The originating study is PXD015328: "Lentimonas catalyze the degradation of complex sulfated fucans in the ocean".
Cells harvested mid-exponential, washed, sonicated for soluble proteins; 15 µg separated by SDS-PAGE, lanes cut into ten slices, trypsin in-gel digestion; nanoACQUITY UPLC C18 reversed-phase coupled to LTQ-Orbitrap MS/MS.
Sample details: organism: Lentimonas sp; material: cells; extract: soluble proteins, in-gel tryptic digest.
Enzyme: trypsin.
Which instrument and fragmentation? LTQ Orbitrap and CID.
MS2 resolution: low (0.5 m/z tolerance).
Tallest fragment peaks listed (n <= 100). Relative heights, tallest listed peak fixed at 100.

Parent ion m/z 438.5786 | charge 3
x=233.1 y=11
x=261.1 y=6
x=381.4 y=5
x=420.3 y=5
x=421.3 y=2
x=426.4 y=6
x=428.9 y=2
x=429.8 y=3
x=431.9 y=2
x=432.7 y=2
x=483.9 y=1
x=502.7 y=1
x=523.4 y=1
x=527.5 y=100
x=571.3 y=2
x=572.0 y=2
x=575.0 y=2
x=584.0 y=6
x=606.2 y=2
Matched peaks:
426.4: y7++
527.5: y9++
584.0: y10++
261.1: b2
233.1: a2
Potential peptides:
- FISDVQHVLQK, probability 90%
Mods: none; Chemical formula: C60H96N16O17; Theoretical neutral mass: 1312.7139 Da; Error: +0.0 ppm; Explained intensity: 80%; Cleavages seen: 3 of 10; Order taken from the database: S3-D4, V5-K11